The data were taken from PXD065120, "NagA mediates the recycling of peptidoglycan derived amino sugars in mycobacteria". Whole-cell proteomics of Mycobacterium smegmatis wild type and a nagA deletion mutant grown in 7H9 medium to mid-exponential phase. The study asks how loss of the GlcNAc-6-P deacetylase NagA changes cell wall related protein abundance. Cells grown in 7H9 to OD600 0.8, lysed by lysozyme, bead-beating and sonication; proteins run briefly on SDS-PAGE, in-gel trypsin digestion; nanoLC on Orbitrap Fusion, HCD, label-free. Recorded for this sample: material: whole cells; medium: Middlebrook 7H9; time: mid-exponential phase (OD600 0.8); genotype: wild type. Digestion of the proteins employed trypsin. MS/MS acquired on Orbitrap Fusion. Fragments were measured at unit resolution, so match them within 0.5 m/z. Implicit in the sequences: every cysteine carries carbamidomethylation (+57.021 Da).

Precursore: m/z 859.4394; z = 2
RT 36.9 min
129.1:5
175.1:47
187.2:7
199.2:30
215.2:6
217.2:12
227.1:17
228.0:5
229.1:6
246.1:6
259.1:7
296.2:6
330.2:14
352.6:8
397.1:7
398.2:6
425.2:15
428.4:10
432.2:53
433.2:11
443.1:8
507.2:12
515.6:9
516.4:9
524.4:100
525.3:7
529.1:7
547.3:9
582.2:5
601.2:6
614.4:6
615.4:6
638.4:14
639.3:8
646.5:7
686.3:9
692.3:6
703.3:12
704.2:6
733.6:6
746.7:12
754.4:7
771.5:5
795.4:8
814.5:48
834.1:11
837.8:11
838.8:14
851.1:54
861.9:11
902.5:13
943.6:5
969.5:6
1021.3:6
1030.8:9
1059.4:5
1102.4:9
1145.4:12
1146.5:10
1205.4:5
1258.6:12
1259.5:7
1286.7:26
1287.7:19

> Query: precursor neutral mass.
1716.864 Da [(m/z − 1.00728) × 2].

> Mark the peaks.
- y1, 175.1
- a2, 199.2
- b2, 227.1
- y2-17, 259.1
- b3-18, 296.2
- b4-18, 425.2
- y4, 432.2
- y4 iso1, 433.2
- b4, 443.1
- y9(2+), 524.4
- y5, 547.3
- y11(2+), 638.4
- y6-17, 686.3
- y6, 703.3
- y6 iso1, 704.2
- y10-17, 1145.4
- y10-17 iso1, 1146.5
- y11-17 or a11, 1258.6
- b11, 1286.7
- b11 iso1, 1287.7

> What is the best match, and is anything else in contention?
LLSEIDQSERDGVTR
How sure: 99%

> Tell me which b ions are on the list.
b2, b4 and b11.